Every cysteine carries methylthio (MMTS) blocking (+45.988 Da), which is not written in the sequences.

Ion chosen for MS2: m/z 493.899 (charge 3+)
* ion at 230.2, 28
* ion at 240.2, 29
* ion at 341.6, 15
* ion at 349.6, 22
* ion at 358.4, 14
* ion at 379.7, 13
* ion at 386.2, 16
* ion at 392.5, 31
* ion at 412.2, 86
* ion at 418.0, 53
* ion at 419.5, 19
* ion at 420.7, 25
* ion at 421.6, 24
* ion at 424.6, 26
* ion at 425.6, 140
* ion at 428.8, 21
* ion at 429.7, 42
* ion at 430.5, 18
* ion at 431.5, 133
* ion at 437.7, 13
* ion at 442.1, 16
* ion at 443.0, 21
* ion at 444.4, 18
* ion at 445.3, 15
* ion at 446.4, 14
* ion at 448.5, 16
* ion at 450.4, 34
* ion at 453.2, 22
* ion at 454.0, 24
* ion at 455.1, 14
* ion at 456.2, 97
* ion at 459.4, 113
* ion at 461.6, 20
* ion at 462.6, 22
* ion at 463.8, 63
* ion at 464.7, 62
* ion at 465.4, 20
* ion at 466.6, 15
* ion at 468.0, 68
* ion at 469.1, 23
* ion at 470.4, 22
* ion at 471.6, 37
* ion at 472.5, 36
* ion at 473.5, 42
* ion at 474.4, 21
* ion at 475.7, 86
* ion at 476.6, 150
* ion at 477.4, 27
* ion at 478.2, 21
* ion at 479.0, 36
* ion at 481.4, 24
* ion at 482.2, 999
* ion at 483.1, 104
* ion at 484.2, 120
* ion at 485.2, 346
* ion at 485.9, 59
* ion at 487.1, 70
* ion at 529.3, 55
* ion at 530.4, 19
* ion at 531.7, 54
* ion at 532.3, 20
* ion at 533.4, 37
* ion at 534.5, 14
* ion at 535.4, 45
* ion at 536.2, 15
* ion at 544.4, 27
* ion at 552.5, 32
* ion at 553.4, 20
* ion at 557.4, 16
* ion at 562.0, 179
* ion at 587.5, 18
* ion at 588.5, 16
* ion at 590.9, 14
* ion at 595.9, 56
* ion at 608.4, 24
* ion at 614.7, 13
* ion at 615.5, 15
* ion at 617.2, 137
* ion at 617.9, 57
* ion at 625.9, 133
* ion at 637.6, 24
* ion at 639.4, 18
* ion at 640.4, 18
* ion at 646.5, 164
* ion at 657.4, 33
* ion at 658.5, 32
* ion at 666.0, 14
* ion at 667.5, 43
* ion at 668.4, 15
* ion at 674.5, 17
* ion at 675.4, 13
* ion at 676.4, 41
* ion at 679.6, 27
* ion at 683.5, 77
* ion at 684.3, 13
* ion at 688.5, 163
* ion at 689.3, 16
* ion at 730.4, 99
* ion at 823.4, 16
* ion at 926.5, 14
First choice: NDQGHSALQHSASK
Match confidence: 0.90
Monoisotopic mass: 1478.6862 Da | Intensity explained: 13% | Cleavages seen: 6 of 13 | Protein match: 26S proteasome non-ATPase regulatory subunit 10 (BEMITA_LOCUS3728, A0A9P0A5D4) | Position in protein: 101-114 | Species: Bemisia tabaci | Precursor neutral mass: 1478.675 Da
Ion assignments: 529.3 [y5], 657.4 [y6], 533.4 [y10^2], 562.0 [y11^2], 625.9 [y12^2], 683.5 [y13^2], 230.2 [b2], 476.6 [b9^2], 530.4 [y5 13C]

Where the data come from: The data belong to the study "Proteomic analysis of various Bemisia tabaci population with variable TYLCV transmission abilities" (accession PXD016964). The sample comes from Bemisia tabaci. Whole-body proteomes of nine laboratory-reared whitefly populations from two cryptic species (MEAM1 and MED) differing in their ability to transmit Tomato yellow leaf curl virus were compared. The aim was to find insect and bacterial symbiont proteins associated with efficient virus transmission, with three biological and three technical replicates per population. Conditions of this sample: material: whole adult insects; medium: cotton seedlings. Digest: trypsin. The experiment used LTQ Orbitrap Velos as its mass spectrometer. Fragment tolerance: 0.5 m/z.